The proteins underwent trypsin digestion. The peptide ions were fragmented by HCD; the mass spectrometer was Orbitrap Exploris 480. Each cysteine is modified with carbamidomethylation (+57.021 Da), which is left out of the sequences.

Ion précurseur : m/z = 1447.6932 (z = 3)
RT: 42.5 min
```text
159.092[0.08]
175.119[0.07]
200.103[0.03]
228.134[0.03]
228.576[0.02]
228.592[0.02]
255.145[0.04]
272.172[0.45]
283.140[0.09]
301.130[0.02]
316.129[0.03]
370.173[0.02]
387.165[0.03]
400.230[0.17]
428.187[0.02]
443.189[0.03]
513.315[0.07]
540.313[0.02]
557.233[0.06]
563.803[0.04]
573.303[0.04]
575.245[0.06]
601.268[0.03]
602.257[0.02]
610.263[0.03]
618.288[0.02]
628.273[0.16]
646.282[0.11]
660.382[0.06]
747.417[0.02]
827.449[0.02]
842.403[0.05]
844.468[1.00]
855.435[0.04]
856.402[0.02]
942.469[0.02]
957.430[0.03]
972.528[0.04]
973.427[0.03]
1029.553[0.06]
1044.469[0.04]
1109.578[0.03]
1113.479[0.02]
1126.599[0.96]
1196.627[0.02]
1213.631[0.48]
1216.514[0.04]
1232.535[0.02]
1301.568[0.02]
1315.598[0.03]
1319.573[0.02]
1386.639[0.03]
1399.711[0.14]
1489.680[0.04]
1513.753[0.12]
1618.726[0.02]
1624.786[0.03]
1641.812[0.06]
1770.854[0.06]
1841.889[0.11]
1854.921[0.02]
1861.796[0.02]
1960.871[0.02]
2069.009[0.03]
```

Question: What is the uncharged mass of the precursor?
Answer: 4340.058 Da. Working: subtract the proton mass 1.00728 from the m/z, then multiply by 3.

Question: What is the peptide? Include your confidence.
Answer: {"TGTWEAPVDSSTSGLEQDVAQLNIAEQNWSPGQPSFLQPR": 0.99}

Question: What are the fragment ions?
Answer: 159.092 -> immonium W, 175.119 -> y1, 200.103 -> internal-AQ, 228.134 -> internal-LN, 255.145 -> y2-NH3, 272.172 -> y2, 283.140 -> internal-PGQ, 301.130 -> internal-NW, 316.129 -> internal-WE, 370.173 -> internal-SPGQ, 387.165 -> internal-WEA, 400.230 -> y3, 443.189 -> internal-AEQN, 513.315 -> y4, 557.233 -> b5-H2O, 563.803 -> y10^2, 573.303 -> internal-PSFLQ, 575.245 -> b5, 618.288 -> a6, 628.273 -> b6-H2O, 646.282 -> b6, 660.382 -> y5, 747.417 -> y6, 842.403 -> b8, 844.468 -> y7, 957.430 -> b9, 972.528 -> y8, 1029.553 -> y9, 1044.469 -> b10, 1109.578 -> y10-NH3, 1113.479 -> b11-H2O, 1126.599 -> y10, 1213.631 -> y11, 1232.535 -> b12, 1301.568 -> b13-H2O, 1319.573 -> b13, 1399.711 -> y12, 1489.680 -> b15, 1513.753 -> y13, 1618.726 -> b16, 1624.786 -> y14-NH3, 1641.812 -> y14, 1770.854 -> y15, 1841.889 -> y16, 1861.796 -> b18, 1960.871 -> b19, 2069.009 -> y18